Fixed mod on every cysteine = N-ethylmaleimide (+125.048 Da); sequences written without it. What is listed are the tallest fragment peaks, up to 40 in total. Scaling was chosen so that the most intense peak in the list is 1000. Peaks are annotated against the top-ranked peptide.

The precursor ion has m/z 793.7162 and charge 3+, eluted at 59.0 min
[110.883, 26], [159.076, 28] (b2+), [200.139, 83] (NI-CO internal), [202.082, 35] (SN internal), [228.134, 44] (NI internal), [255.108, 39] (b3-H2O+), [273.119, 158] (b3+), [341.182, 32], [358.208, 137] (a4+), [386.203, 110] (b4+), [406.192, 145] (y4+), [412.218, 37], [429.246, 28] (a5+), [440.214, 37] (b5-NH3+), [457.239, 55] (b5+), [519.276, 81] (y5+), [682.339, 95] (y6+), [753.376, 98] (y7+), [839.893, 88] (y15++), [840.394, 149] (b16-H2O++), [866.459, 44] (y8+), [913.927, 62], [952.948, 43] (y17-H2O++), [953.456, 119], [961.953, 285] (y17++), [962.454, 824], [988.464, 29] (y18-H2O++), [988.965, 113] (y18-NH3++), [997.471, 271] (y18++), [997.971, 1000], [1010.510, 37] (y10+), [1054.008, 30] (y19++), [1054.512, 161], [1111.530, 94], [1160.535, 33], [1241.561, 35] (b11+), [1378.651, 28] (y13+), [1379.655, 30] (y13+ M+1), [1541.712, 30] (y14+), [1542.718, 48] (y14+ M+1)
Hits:
- ASNIAPFHYSH[Oxidation]QGSLAYIGSDK - 0.70

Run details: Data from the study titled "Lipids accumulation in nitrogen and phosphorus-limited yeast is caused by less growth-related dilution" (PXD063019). Species listed for the study: Yarrowia lipolytica and Rhodotorula toruloides. Sample details: strain: IFO0880; material: cells; method: label-free data-dependent acquisition, Orbitrap Fusion Lumos. Digestion: trypsin. Fragmentation was done with HCD.